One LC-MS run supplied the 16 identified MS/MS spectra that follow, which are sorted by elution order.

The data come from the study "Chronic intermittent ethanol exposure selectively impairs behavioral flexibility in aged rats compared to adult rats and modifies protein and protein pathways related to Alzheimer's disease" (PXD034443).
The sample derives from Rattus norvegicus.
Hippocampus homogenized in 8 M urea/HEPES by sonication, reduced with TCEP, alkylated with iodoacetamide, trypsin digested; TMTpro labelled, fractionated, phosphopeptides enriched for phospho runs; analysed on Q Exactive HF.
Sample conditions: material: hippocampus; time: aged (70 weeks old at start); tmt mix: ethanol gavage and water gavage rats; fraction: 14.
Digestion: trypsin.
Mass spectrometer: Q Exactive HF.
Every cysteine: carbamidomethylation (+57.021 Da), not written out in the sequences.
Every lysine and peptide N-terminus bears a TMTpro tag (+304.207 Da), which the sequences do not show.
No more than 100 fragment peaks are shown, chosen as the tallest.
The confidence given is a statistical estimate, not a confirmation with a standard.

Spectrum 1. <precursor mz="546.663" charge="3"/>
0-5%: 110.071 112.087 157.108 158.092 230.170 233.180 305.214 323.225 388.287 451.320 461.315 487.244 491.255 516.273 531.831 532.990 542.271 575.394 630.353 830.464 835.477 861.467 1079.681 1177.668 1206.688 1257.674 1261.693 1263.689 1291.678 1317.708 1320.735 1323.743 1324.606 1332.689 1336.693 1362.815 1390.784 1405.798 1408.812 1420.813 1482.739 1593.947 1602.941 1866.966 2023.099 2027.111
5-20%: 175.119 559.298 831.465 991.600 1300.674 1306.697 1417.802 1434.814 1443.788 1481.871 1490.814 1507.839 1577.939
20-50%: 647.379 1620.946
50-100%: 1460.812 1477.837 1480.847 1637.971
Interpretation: RADKPWTR
Reliability: fairly high
Order not fixed by the main ion series: A2-D3, P5-W6
Peak annotations:
- 112.087: R-NH3 immonium
- 157.108: y1-H2O
- 158.092: y1-NH3
- 175.119: y1
- 305.214: intact tag
- 461.315: b1
- 531.831: b4-NH3(2+)
- 542.271: y4-NH3
- 559.298: y4
- 630.353: b3-NH3
- 647.379: b3
- 991.600: y5
- 1079.681: b4
- 1177.668: y7
- 1362.815: b6
- 1637.971: parent

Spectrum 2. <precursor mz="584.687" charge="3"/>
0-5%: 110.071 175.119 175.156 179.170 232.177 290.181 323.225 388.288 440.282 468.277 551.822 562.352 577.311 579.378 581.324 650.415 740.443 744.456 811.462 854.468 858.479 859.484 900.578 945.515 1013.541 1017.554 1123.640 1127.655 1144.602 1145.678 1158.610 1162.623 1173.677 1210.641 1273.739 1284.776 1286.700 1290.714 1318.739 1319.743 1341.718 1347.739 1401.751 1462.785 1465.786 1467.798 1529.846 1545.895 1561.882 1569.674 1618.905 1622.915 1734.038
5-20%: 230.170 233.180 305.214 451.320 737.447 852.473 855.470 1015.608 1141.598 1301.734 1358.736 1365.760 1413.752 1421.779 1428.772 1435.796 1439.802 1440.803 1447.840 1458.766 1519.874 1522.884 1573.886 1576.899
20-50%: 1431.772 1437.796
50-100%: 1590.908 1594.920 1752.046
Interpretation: YKDSAQK
Reliability: fairly high
Order not fixed by the main ion series: none
Peak annotations:
- 305.214: intact tag
- 440.282: a1
- 451.320: y1
- 468.277: b1
- 551.822: b4(2+)
- 562.352: y2-NH3
- 579.378: y2
- 650.415: y3
- 737.447: y4
- 852.473: y5
- 900.578: b2
- 1015.608: b3
- 1145.678: a5
- 1173.677: b5
- 1273.739: a6
- 1284.776: y6
- 1301.734: b6
- 1752.046: parent

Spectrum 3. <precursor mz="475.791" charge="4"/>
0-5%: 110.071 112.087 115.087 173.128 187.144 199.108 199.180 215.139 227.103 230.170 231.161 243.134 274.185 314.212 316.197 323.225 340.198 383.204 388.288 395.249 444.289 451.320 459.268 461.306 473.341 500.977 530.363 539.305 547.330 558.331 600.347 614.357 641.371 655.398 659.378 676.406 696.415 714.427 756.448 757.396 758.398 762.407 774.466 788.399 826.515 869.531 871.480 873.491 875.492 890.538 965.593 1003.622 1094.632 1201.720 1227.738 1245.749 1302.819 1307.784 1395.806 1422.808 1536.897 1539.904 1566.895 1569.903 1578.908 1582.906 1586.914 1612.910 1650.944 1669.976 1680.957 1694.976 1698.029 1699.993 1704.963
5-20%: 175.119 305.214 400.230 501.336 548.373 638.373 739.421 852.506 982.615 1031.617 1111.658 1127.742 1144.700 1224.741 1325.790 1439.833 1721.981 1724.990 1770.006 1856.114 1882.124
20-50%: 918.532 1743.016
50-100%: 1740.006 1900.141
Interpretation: RNTLELITVRPQR
Reliability: high
Order not fixed by the main ion series: V9-R10, P11-Q12
Peak annotations:
- 112.087: R-NH3 immonium
- 175.119: y1
- 231.161: b1(2+)
- 305.214: intact tag
- 383.204: y3-NH3
- 395.249: b4(2+)
- 400.230: y3
- 500.977: b10(3+)
- 539.305: y4-NH3
- 547.330: y9-H2O(2+)
- 558.331: b2-NH3
- 638.373: y5-NH3
- 655.398: y5
- 659.378: b3-NH3
- 676.406: b3
- 739.421: y6-NH3
- 756.448: y6
- 852.506: y7-NH3
- 869.531: y7
- 890.538: a5
- 918.532: b5
- 965.593: y8-NH3
- 982.615: y8
- 1003.622: a6
- 1031.617: b6
- 1094.632: y9-NH3
- 1111.658: y9
- 1144.700: b7
- 1224.741: y10
- 1227.738: b8-H2O
- 1245.749: b8
- 1307.784: y11-H2O
- 1325.790: y11
- 1422.808: y12-NH3
- 1439.833: y12
- 1900.141: parent

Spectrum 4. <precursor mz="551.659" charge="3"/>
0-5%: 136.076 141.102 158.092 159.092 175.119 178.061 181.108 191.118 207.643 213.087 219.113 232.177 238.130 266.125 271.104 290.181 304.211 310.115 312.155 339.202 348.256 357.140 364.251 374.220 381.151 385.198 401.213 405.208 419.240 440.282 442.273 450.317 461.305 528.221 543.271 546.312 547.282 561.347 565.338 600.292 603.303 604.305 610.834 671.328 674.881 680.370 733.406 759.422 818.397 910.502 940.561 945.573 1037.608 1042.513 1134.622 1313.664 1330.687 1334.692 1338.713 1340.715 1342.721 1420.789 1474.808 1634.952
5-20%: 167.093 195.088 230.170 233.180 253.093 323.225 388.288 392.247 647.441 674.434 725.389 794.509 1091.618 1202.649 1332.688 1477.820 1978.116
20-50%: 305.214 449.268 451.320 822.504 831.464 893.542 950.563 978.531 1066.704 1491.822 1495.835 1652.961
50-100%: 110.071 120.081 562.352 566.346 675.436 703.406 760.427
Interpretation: SGIIFAGHDK
Reliability: high
Order not fixed by the main ion series: none
Peak annotations:
- 110.071: H immonium
- 120.081: F immonium
- 167.093: GH-CO internal
- 191.118: FA-CO internal
- 195.088: GH internal
- 219.113: FA internal
- 253.093: HD internal
- 266.125: AGH internal
- 305.214: intact tag
- 310.115: GHD internal
- 364.251: a1
- 381.151: AGHD internal
- 392.247: b1
- 449.268: b2
- 451.320: y1
- 546.312: y7(2+)
- 562.352: b3
- 566.346: y2
- 647.441: a4
- 675.436: b4
- 703.406: y3
- 760.427: y4
- 794.509: a5
- 822.504: b5
- 831.464: y5
- 893.542: b6
- 950.563: b7
- 978.531: y6
- 1091.618: y7
- 1202.649: b9
- 1652.961: parent

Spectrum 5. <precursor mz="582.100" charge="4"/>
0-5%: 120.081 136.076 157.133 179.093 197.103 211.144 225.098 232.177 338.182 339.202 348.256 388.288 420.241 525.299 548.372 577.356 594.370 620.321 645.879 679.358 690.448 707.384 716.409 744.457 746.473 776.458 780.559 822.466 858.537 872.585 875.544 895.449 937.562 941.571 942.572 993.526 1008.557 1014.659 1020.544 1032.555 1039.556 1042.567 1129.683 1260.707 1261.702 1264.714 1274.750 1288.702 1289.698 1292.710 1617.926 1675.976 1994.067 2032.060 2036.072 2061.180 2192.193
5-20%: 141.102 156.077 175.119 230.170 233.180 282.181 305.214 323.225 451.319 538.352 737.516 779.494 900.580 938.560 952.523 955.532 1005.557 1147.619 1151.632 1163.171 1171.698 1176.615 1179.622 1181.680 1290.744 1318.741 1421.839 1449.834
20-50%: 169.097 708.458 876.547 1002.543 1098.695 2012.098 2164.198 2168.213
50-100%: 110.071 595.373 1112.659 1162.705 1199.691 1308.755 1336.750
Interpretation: KYPDSHLPALGSK
Reliability: high
Order not fixed by the main ion series: P3-D4
Peak annotations:
- 110.071: H immonium
- 136.076: Y immonium
- 141.102: PA-CO internal
- 169.097: PA internal
- 197.103: SH-CO internal
- 211.144: LP internal
- 225.098: SH internal
- 282.181: LPA internal
- 305.214: intact tag
- 338.182: SHL internal
- 339.202: PALG internal
- 451.319: y1
- 538.352: y2
- 595.373: y3
- 690.448: y4-H2O
- 708.458: y4
- 716.409: b7-H2O(2+)
- 737.516: b1
- 779.494: y5
- 858.537: y6-H2O
- 872.585: a2
- 876.547: y6
- 900.580: b2
- 1112.659: b4
- 1171.698: a5
- 1181.680: b5-H2O
- 1199.691: b5
- 1308.755: a6
- 1318.741: b6-H2O
- 1336.750: b6
- 1421.839: a7
- 1449.834: b7
- 1617.926: b9

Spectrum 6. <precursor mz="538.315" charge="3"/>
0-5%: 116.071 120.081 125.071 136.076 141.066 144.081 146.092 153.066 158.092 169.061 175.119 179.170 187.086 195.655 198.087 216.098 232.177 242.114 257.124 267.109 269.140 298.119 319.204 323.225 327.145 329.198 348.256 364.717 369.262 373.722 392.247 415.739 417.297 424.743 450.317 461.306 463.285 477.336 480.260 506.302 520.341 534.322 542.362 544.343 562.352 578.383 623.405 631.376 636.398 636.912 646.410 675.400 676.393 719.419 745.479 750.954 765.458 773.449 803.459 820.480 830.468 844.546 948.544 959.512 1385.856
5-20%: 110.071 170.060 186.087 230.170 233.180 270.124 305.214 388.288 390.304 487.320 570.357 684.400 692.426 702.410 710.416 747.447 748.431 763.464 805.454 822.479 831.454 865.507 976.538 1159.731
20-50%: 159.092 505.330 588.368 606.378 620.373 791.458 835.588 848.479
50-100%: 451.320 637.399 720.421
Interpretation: LSTNAGQWK
Reliability: high
Order not fixed by the main ion series: L1-S2
Peak annotations:
- 158.092: NA-CO internal
- 159.092: W immonium
- 186.087: NA internal
- 198.087: TN-H2O internal
- 216.098: TN internal
- 257.124: AGQ internal
- 305.214: intact tag
- 319.204: y2(2+)
- 390.304: a1
- 451.320: y1
- 477.336: a2
- 487.320: b2-H2O
- 505.330: b2
- 578.383: a3
- 588.368: b3-H2O
- 606.378: b3
- 620.373: y2-NH3
- 637.399: y2
- 692.426: a4
- 702.410: b4-H2O
- 720.421: b4
- 747.447: y3-H2O
- 748.431: y3-NH3
- 763.464: a5
- 765.458: y3
- 773.449: b5-H2O
- 791.458: b5
- 805.454: y4-NH3
- 820.480: a6
- 822.479: y4
- 830.468: b6-H2O
- 831.454: b6-NH3
- 848.479: b6
- 948.544: a7
- 959.512: b7-NH3
- 976.538: b7

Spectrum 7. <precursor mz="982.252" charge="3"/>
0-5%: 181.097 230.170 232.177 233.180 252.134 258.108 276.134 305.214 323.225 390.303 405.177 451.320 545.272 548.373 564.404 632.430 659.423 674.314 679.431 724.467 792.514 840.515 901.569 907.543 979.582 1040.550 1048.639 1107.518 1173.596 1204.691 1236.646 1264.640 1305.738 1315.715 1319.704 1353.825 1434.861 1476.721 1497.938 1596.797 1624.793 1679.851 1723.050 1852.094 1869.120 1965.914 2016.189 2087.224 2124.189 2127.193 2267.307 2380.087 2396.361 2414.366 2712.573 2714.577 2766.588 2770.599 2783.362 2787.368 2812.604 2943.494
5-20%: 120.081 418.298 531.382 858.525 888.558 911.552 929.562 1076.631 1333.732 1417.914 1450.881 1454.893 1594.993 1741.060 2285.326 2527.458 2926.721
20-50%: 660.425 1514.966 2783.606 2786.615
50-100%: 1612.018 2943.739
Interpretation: ILEPTAFQEPPPKPSRPK
Reliability: high
Order not fixed by the main ion series: P4-T5, P12-K13, P14-R16
Peak annotations:
- 120.081: F immonium
- 258.108: QE internal
- 276.134: FQ internal
- 305.214: intact tag
- 390.303: a1
- 405.177: FQE internal
- 418.298: b1
- 451.320: y1
- 531.382: b2
- 545.272: PTAFQ internal
- 548.373: y2
- 632.430: a3
- 660.425: b3
- 674.314: PTAFQE internal
- 724.467: PPPK internal
- 840.515: b5-H2O
- 858.525: b5
- 888.558: y5
- 901.569: a6
- 911.552: b6-H2O
- 929.562: b6
- 1048.639: a7
- 1076.631: b7
- 1204.691: b8
- 1305.738: a9
- 1315.715: b9-H2O
- 1333.732: b9
- 1417.914: y7
- 1497.938: y8-NH3
- 1514.966: y8
- 1594.993: y9-NH3
- 1612.018: y9
- 1723.050: y10-H2O
- 1741.060: y10
- 1852.094: y11-NH3
- 1869.120: y11
- 2016.189: y12
- 2087.224: y13
- 2267.307: y15-H2O
- 2285.326: y15
- 2396.361: y16-H2O
- 2414.366: y16
- 2527.458: y17

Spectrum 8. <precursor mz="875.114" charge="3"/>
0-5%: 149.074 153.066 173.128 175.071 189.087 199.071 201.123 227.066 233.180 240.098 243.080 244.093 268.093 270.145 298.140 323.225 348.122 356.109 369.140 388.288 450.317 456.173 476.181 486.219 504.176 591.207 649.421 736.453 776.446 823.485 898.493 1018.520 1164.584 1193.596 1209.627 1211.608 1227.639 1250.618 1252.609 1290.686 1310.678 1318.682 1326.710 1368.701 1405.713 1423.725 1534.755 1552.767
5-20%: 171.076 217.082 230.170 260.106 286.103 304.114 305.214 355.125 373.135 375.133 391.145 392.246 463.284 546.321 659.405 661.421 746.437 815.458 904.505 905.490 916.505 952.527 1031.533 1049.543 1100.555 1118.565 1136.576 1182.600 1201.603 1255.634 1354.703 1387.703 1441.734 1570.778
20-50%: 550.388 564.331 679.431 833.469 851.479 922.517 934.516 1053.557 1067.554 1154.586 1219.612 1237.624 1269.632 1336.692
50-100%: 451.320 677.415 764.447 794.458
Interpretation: SATLSSTDSTVSEMQDEVK
Reliability: high
Order not fixed by the main ion series: none
Peak annotations:
- 171.076: ST-H2O internal
- 173.128: LS-CO internal
- 175.071: SS internal
- 189.087: ST internal
- 199.071: TD-H2O internal
- 201.123: LS internal
- 217.082: TD internal
- 244.093: QD internal
- 260.106: MQ internal
- 286.103: STD-H2O internal
- 304.114: STD internal
- 305.214: intact tag
- 348.122: SEM internal
- 355.125: QDE-H2O internal
- 373.135: QDE internal
- 375.133: MQD internal
- 391.145: SSTD internal
- 392.246: b1
- 451.320: y1
- 463.284: b2
- 476.181: SEMQ internal
- 504.176: EMQD internal
- 546.321: b3-H2O
- 550.388: y2
- 564.331: b3
- 649.421: a4
- 659.405: b4-H2O
- 661.421: y3-H2O
- 677.415: b4
- 679.431: y3
- 736.453: a5
- 746.437: b5-H2O
- 764.447: b5
- 776.446: y4-H2O
- 794.458: y4
- 823.485: a6
- 833.469: b6-H2O
- 851.479: b6
- 904.505: y5-H2O
- 905.490: y5-NH3
- 922.517: y5
- 934.516: b7-H2O
- 952.527: b7
- 1049.543: b8-H2O
- 1053.557: y6
- 1067.554: b8
- 1136.576: b9-H2O
- 1154.586: b9
- 1164.584: y7-H2O
- 1182.600: y7
- 1227.639: a10
- 1237.624: b10-H2O
- 1252.609: y8-NH3
- 1255.634: b10
- 1269.632: y8
- 1326.710: a11
- 1336.692: b11-H2O
- 1354.703: b11
- 1368.701: y9
- 1423.725: b12-H2O
- 1441.734: b12
- 1552.767: b13-H2O
- 1570.778: b13

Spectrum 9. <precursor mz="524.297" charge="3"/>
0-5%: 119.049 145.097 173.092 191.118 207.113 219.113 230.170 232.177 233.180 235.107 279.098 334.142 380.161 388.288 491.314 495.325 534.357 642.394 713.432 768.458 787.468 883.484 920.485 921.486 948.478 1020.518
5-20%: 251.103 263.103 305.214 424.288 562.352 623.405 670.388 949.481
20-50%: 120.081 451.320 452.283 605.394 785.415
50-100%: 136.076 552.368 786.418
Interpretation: FAFDYATK
Reliability: high
Order not fixed by the main ion series: A2-F3
Peak annotations:
- 120.081: F immonium
- 136.076: Y immonium
- 145.097: AT-CO internal
- 173.092: AT internal
- 191.118: AF-CO internal
- 207.113: YA-CO internal
- 219.113: AF internal
- 235.107: YA internal
- 251.103: DY-CO internal
- 263.103: FD internal
- 279.098: DY internal
- 305.214: intact tag
- 334.142: AFD internal
- 424.288: a1
- 451.320: y1
- 452.283: b1
- 495.325: a2
- 534.357: y2-H2O
- 552.368: y2
- 605.394: y3-H2O
- 623.405: y3
- 642.394: a3
- 670.388: b3
- 768.458: y4-H2O
- 785.415: b4
- 883.484: y5-H2O
- 920.485: a5
- 948.478: b5

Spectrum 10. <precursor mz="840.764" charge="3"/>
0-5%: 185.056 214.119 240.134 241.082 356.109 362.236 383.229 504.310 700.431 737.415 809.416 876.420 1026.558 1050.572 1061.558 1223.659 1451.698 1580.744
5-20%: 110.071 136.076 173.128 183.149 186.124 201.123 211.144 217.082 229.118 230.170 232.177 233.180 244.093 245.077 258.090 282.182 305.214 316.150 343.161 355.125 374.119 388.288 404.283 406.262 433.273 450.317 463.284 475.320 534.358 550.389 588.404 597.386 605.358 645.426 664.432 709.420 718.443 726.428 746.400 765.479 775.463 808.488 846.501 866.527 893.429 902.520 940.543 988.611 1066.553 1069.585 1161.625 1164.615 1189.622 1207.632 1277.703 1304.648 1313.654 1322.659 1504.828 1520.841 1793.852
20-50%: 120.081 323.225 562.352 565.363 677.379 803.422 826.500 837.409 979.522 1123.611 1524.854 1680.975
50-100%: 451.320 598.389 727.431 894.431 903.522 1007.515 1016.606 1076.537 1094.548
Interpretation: TGVDCGLSLDEENVEFK
Reliability: high
Order not fixed by the main ion series: none
Peak annotations:
- 120.081: F immonium
- 173.128: LS-CO internal
- 186.124: NV-CO internal
- 201.123: LS internal
- 214.119: NV internal
- 217.082: DE-CO internal
- 229.118: LD internal
- 244.093: EN internal
- 245.077: DE internal
- 305.214: intact tag
- 316.150: SLD internal
- 343.161: ENV internal
- 356.109: DEE-H2O internal
- 374.119: DEE internal
- 406.262: b1
- 451.320: y1
- 463.284: b2
- 534.358: a3
- 562.352: b3
- 598.389: y2
- 677.379: b4
- 709.420: y3-H2O
- 727.431: y3
- 808.488: y4-H2O
- 809.416: a5
- 826.500: y4
- 837.409: b5
- 876.420: b6-H2O
- 894.431: b6
- 940.543: y5
- 979.522: a7
- 1007.515: b7
- 1066.553: a8
- 1069.585: y6
- 1076.537: b8-H2O
- 1094.548: b8
- 1189.622: b9-H2O
- 1207.632: b9
- 1304.648: b10-H2O
- 1313.654: y8
- 1322.659: b10
- 1451.698: b11
- 1580.744: b12
- 1793.852: b14
Probably co-isolated: QATLGAGLPIATPCTTVNK (3+, m/z 841.15): b2 504.310, y2 565.363, b3 605.358, y3 664.432, b4 718.443, y4 765.479, b5 775.463, b6 846.501, y5 866.527, b7 903.522, b8 1016.606, y6 1026.558, y7 1123.611

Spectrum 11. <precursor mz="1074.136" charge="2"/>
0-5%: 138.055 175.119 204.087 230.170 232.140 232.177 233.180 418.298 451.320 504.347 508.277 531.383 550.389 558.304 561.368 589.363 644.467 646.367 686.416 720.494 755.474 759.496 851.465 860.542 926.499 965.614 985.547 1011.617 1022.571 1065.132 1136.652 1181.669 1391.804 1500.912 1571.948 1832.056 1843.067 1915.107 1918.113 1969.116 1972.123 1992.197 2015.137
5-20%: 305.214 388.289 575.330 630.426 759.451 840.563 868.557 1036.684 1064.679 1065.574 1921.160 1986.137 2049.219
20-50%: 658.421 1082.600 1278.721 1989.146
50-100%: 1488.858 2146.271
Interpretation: LLLDTFEYQGLVK
Reliability: fairly high
Order not fixed by the main ion series: F6-E7, Y8-Q9, G10-L11
Peak annotations:
- 305.214: intact tag
- 418.298: b1
- 451.320: y1
- 531.383: b2
- 550.389: y2
- 644.467: b3
- 720.494: y4
- 759.496: b4
- 860.542: b5
- 1011.617: y6
- 1065.132: parent-H2O(2+)
- 1136.652: b7

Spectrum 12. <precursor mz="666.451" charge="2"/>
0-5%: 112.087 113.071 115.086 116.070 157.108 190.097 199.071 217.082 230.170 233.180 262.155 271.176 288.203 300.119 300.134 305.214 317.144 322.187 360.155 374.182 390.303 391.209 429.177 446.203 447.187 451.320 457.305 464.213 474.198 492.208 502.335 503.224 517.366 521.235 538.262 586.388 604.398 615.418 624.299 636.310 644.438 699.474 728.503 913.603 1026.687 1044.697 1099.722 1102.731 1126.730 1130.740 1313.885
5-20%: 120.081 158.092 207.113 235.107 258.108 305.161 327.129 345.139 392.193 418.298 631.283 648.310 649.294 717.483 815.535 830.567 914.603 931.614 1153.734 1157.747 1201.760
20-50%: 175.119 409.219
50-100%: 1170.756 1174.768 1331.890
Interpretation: LVSLITLLR
Reliability: high
Order not fixed by the main ion series: none
Peak annotations:
- 112.087: R-NH3 immonium
- 157.108: y1-H2O
- 158.092: y1-NH3
- 175.119: y1
- 271.176: y2-NH3
- 288.203: y2
- 305.214: intact tag
- 390.303: a1
- 418.298: b1
- 502.335: y4
- 517.366: b2
- 586.388: b3-H2O
- 604.398: b3
- 615.418: y5
- 699.474: b4-H2O
- 717.483: b4
- 728.503: y6
- 815.535: y7
- 830.567: b5
- 913.603: b6-H2O
- 914.603: y8
- 931.614: b6
- 1026.687: b7-H2O
- 1044.697: b7
- 1331.890: parent

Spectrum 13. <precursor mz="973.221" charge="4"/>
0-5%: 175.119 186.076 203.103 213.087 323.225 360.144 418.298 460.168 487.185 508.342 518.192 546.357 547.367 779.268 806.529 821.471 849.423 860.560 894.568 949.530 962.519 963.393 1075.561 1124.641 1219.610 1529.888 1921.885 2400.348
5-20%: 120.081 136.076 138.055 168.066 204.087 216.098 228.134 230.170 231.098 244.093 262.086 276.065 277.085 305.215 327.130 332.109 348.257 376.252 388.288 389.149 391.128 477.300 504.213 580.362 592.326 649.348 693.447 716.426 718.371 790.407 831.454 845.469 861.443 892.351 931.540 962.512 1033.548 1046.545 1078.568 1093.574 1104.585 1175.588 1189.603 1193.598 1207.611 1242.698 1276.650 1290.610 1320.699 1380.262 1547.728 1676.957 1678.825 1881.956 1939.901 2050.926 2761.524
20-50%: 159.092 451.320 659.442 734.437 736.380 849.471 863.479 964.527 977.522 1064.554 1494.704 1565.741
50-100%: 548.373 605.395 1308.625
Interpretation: ATDGSLQSEDWALNM(ox)EICDIINETEEGPK
Reliability: high
Order not fixed by the main ion series: N14-M15, E16-I20
Peak annotations:
- 159.092: W immonium
- 203.103: ET-CO internal
- 213.087: ET-H2O internal
- 216.098: QS internal
- 228.134: LN internal
- 231.098: ET internal
- 244.093: NE internal
- 262.086: NM(ox) internal
- 276.065: CD internal
- 277.085: M(ox)E internal
- 305.215: intact tag
- 332.109: SED internal
- 348.257: a1
- 376.252: b1
- 389.149: ICD internal
- 391.128: NM(ox)E internal
- 451.320: y1
- 460.168: QSED internal
- 477.300: b2
- 504.213: LNM(ox)E internal
- 518.192: SEDW internal
- 548.373: y2
- 592.326: b3
- 605.395: y3
- 649.348: b4
- 716.426: y4-H2O
- 718.371: b5-H2O
- 734.437: y4
- 736.380: b5
- 821.471: a6
- 831.454: b6-H2O
- 845.469: y5-H2O
- 849.471: b6
- 863.479: y5
- 949.530: a7
- 964.527: y6
- 977.522: b7
- 1046.545: b8-H2O
- 1064.554: b8
- 1075.561: y7-H2O
- 1093.574: y7
- 1175.588: b9-H2O
- 1189.603: y8-H2O
- 1193.598: b9
- 1207.611: y8
- 1290.610: b10-H2O
- 1308.625: b10
- 1320.699: y9
- 1494.704: b11
- 1547.728: b12-H2O
- 1565.741: b12
- 1678.825: b13
- 1921.885: b15-H2O
- 1939.901: b15
- 2050.926: b16-H2O

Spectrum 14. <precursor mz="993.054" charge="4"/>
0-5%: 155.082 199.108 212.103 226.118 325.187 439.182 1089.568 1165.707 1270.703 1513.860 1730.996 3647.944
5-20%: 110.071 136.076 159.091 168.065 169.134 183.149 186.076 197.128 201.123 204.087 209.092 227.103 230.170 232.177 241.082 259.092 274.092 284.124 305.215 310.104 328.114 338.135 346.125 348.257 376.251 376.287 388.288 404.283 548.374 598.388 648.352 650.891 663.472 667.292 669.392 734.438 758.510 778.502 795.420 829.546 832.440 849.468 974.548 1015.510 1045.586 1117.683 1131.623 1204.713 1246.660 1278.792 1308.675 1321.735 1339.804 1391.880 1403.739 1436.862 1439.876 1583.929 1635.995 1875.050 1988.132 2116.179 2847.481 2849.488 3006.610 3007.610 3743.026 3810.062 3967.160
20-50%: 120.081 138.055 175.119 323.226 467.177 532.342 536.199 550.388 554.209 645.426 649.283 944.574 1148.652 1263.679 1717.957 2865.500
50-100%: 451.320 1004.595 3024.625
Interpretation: VQLLADPTGAFGKETDLLLDDSLVSLFGNRR
Reliability: fairly high
Order not fixed by the main ion series: P7-D16, L17-D20, S22-V24, S25-R30
Peak annotations:
- 120.081: F immonium
- 175.119: y1
- 284.124: ADP internal
- 305.215: intact tag
- 328.114: ETD-H2O internal
- 346.125: ETD internal
- 376.287: a1
- 404.283: b1
- 532.342: b2
- 645.426: b3
- 758.510: b4
- 829.546: b5
- 832.440: y7-NH3
- 849.468: y7
- 944.574: b6
- 1131.623: y10-NH3
- 1148.652: y10
- 1246.660: y11-NH3
- 1263.679: y11
- 1717.957: y15
- 3007.610: y25-H2O

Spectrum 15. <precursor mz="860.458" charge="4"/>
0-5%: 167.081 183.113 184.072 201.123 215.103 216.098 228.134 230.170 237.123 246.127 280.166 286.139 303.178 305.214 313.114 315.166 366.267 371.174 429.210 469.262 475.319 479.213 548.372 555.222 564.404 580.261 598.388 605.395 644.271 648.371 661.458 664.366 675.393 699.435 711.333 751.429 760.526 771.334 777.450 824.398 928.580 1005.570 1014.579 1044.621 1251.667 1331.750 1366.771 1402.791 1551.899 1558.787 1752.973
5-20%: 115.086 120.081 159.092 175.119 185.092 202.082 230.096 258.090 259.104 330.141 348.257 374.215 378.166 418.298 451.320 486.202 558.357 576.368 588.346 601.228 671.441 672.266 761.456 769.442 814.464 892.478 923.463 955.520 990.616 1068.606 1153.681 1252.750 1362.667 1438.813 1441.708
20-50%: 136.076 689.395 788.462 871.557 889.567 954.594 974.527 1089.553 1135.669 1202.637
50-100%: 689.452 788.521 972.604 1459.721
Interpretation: LGTLVTTYVDAINSGAVPCLDDAVTTLAQR
Reliability: high
Order not fixed by the main ion series: D10-A11, N13-S14, G15-A16, D22-A23, T26-L27
Peak annotations:
- 136.076: Y immonium
- 175.119: y1
- 183.113: VT-H2O internal
- 184.072: NS-H2O internal
- 201.123: VT internal
- 202.082: NS internal
- 215.103: VD internal
- 216.098: SGA internal
- 228.134: IN internal
- 230.096: PC-CO internal
- 258.090: PC internal
- 259.104: NSG internal
- 286.139: VDA internal
- 303.178: y2
- 305.214: intact tag
- 315.166: INS internal
- 330.141: NSGA internal
- 371.174: PCL internal
- 374.215: y3
- 378.166: YVD internal
- 418.298: b1
- 475.319: b2
- 479.213: TYVD internal
- 486.202: PCLD internal
- 548.372: a3
- 558.357: b3-H2O
- 576.368: b3
- 588.346: y5
- 601.228: PCLDD internal
- 661.458: a4
- 671.441: b4-H2O
- 672.266: PCLDDA internal
- 689.395: y6
- 689.452: b4
- 760.526: a5
- 788.462: y7
- 788.521: b5
- 871.557: b6-H2O
- 889.567: b6
- 972.604: b7-H2O
- 974.527: y9
- 990.616: b7
- 1089.553: y10
- 1135.669: b8-H2O
- 1153.681: b8
- 1202.637: y11
- 1252.750: b9
- 1362.667: y12
- 1438.813: b11
- 1441.708: y13-H2O
- 1459.721: y13
- 1551.899: b12
- 1558.787: y14
- 1752.973: b14

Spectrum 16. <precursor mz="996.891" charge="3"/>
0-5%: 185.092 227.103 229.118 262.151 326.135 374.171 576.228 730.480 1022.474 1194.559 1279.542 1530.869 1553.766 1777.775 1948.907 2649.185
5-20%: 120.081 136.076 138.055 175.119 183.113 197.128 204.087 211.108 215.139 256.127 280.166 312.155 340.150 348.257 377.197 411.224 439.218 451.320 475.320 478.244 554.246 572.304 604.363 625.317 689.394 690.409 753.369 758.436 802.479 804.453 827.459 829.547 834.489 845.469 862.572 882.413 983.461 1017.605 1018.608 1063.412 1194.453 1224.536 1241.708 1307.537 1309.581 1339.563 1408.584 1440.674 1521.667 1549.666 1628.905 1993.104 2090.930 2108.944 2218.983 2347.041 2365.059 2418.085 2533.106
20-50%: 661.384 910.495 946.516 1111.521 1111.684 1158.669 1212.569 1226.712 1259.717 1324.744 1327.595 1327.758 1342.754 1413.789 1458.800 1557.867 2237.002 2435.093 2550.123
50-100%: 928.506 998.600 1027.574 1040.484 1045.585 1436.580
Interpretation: AVEGPSTVLTTAVMTDLPVISNILSR
Reliability: high
Order not fixed by the main ion series: A1-V2, P18-V19, S21-L24
Peak annotations:
- 175.119: y1
- 185.092: PS internal
- 197.128: PV internal
- 211.108: VE-H2O internal
- 215.139: LT internal
- 229.118: VE internal
- 262.151: y2
- 348.257: a1
- 475.320: b2
- 604.363: b3
- 661.384: b4
- 689.394: y6
- 758.436: b5
- 802.479: y7
- 827.459: b6-H2O
- 845.469: b6
- 928.506: b7-H2O
- 946.516: b7
- 998.600: y9
- 1027.574: b8-H2O
- 1045.585: b8
- 1111.684: y10
- 1158.669: b9
- 1226.712: y11
- 1241.708: b10-H2O
- 1259.717: b10
- 1327.758: y12
- 1342.754: b11-H2O
- 1413.789: b12-H2O
- 1458.800: y13
- 1530.869: b13
- 1557.867: y14
- 1628.905: y15